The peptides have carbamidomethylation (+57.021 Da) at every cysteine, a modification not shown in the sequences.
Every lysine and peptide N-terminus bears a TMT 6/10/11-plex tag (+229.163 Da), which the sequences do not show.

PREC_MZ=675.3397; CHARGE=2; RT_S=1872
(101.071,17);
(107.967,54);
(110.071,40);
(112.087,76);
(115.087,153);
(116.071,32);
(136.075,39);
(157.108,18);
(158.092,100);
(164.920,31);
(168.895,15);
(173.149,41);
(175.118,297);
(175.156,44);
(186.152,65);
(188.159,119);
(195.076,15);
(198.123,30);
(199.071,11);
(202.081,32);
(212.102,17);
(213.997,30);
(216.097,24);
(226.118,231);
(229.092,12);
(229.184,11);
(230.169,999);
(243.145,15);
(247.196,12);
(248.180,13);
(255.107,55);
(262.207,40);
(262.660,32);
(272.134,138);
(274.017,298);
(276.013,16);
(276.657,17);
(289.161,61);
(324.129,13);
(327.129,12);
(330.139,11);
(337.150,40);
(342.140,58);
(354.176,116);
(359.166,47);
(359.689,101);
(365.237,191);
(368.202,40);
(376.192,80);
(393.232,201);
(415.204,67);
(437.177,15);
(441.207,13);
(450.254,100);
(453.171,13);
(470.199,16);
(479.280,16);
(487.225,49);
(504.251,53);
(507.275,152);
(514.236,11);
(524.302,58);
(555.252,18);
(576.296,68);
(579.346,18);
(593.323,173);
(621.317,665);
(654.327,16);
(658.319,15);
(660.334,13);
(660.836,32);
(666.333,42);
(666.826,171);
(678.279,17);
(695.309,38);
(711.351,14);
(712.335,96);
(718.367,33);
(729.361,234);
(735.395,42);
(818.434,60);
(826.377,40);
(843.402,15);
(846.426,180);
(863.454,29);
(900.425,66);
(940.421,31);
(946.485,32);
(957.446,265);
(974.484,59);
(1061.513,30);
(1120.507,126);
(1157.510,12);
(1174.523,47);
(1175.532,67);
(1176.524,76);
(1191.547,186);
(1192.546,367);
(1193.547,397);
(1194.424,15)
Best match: YGGNPQQSNR (firm)
Elemental formula: C53[13C]4H89N18[15N]O19
Precursor error: -2.8 ppm
Cleavages seen: 9 of 9
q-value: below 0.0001
Source protein: Ankyrin repeat domain-containing protein 11 (Ankrd11, E9Q4F7)
Position in protein: 256-265
Residues whose order the peaks leave open: none
Labelled peaks:
ion	m/z
immonium Q	101.071
immonium R-NH3	112.087
immonium Y	136.075
y1-H2O+	157.108
y1-NH3+	158.092
y1+	175.118
internal PQ-CO	198.123
internal SN	202.081
internal NP	212.102
internal QS	216.097
internal PQ	226.118
internal GGN	229.092
intact tag	230.169
y2-NH3+	272.134
y2+	289.161
internal QSN	330.139
internal PQQ	354.176
y3-NH3+	359.166
a1+	365.237
y3+	376.192
b1+	393.232
internal PQQS	441.207
b2+	450.254
a3+	479.280
y4-NH3+	487.225
y4+	504.251
b3+	507.275
internal PQQSN	555.252
a4+	593.323
b4+	621.317
parent-H2O++	666.333
parent-NH3++	666.826
y6-H2O+	711.351
y6-NH3+	712.335
b5+	718.367
y6+	729.361
a6+	818.434
y7-NH3+	826.377
y7+	843.402
b6+	846.426
y8+	900.425
y9-NH3+	940.421
a7+	946.485
y9+	957.446
b7+	974.484
b8+	1061.513

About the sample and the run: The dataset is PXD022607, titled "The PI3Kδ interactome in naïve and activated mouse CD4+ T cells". Species: Mus musculus. Sample details: material: CD4+ T cell blasts; extract: streptavidin affinity purification; mixed: p110δ-AviTag vs control pull-down, unstimulated vs TCR-stimulated. Proteins were proteolysed with trypsin. MS2 spectra: HCD, acquired on Q Exactive Plus.